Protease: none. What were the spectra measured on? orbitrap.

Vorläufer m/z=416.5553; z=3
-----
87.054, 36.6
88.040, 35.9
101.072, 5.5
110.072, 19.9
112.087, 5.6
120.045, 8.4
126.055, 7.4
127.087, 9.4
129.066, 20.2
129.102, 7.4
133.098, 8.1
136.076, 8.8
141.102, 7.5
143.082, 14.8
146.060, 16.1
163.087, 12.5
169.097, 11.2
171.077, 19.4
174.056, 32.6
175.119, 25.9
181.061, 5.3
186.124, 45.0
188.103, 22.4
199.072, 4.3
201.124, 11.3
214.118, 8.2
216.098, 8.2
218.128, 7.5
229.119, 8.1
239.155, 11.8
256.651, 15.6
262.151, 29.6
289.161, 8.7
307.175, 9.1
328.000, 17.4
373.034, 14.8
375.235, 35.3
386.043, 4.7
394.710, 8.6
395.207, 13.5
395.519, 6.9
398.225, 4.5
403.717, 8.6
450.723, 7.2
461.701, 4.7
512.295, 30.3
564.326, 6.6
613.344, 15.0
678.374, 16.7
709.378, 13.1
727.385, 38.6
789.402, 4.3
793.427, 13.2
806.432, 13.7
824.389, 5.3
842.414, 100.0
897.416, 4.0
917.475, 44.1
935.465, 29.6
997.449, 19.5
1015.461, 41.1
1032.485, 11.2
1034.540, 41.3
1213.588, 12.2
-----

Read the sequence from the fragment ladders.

With m/z 416.5553 and charge 3+, the precursor has a neutral mass of 1246.644 Da.

With water plus a proton (19.018) as the starting point, the y ladder from the C-terminus reads:
y1 175.119: +156.101 = R
y2 289.161: +114.042 = N
y4 564.326: +275.165 = a mass that would fit F + K
y5 678.374: +114.048 = N
y6 806.432: +128.058 = Q
y7 935.465: +129.033 = E
y8 1034.540: +99.075 = V
Remaining mass between the last y ion and MH+: 213.11 = a mass that would fit G + R, or N + V

The steps fix [213.11]VEQN[275.165]NR, where a mass stands for residues that they leave open.

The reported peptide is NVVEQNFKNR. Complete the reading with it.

The gap of 213.11 is NV, calculated 213.111.
The gap of 275.165 is FK, calculated 275.163.
Whole peptide: calculated 1246.642 Da, measured 1246.644.

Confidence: 0.99
Annotation: 175.119 -> y1 | 289.161 -> y2 | 564.326 -> y4 | 678.374 -> y5 | 806.432 -> y6 | 403.717 -> y6^2 | 935.465 -> y7 | 1034.540 -> y8 | 214.118 -> b2 | 789.402 -> y6-NH3 | 395.207 -> y6-NH3^2 | 87.054 -> a1 | 186.124 -> a2 | 101.072 -> immonium Q | 112.087 -> immonium R-NH3